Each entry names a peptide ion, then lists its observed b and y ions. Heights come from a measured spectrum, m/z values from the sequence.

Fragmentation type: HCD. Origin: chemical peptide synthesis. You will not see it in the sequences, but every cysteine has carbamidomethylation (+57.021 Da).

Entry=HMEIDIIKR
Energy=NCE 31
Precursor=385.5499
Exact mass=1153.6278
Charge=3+
# m/z|abundance %|ion
175.119|51|y1
208.653|5|y3^2
265.195|9|y4^2
269.107|46|b2
303.214|60|y2
322.708|7|y5^2
379.250|2|y6^2
398.149|35|b3
416.298|100|y3
511.233|22|b4
529.382|39|y4
626.260|61|b5
644.409|32|y5
739.344|5|b6
757.493|8|y6
886.536|6|y7
$$$$

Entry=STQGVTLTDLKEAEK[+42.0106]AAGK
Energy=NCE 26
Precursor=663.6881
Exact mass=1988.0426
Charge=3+
# m/z|abundance %|ion
147.113|5|y1
189.087|13|b2
204.134|4|y2
275.171|2|y3
317.146|2|b3
346.208|2|y4
374.167|4|b4
473.235|3|b5
487.269|1|y9^2
516.314|2|y5
543.811|11|y10^2
601.325|8|y11^2
645.357|4|y6
651.849|17|y12^2
708.391|15|y13^2
716.394|3|y7
758.914|60|y14^2
808.449|17|y15^2
836.959|100|y16^2
845.436|7|y8
893.465|2|b17^2
900.989|46|y17^2
973.531|4|y9
1086.615|2|y10
1201.642|2|y11
1302.690|3|y12
$$$$

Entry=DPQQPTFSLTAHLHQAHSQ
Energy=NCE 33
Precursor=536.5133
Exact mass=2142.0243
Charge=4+
# m/z|abundance %|ion
147.076|100|y1
213.087|14|b2
234.108|24|y2
341.146|14|b3
343.506|1|y9^3
371.167|17|y3
377.188|4|y10^3
410.707|2|y7^2
414.883|3|y11^3
442.204|14|y4
443.893|3|y12^3
469.204|56|b4
479.236|22|y8^2
514.755|22|y9^2
525.263|1|b14^3
558.950|8|y15^3
565.279|62|y10^2
570.263|10|y5
621.821|30|y11^2
665.337|53|y12^2
667.305|12|b6
707.322|19|y6
738.871|23|y13^2
787.392|3|b14^2
789.395|4|y14^2
814.373|6|b7
820.406|12|y7
837.921|2|y15^2
901.405|4|b8
957.465|5|y8
1028.502|2|y9
1129.550|2|y10
$$$$

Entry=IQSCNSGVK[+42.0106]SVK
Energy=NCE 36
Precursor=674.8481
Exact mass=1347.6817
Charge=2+
# m/z|abundance %|ion
147.113|43|y1
242.150|51|b2
246.181|8|y2
329.182|14|b3
333.213|35|y3
503.319|61|y4
602.387|7|y5
659.409|34|y6
746.441|31|y7
860.484|40|y8
1020.514|20|y9
1107.546|100|y10
$$$$

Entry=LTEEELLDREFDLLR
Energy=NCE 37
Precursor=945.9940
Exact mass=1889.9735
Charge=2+
# m/z|abundance %|ion
175.119|82|y1
215.139|14|b2
288.203|8|y2
344.182|4|b3
401.287|100|y3
473.224|7|b4
474.767|50|y7^2
516.314|6|y4
532.280|2|y8^2
588.822|3|y9^2
602.267|9|b5
645.364|16|y10^2
663.382|13|y5
709.886|11|y11^2
715.351|4|b6
774.407|18|y12^2
792.425|13|y6
838.928|2|y13^2
889.452|12|y14^2
943.462|1|b8
948.526|5|y7
1099.563|4|b9
1228.606|4|b10
1375.674|2|b11
1490.701|40|b12
1603.785|6|b13
1716.869|3|b14
$$$$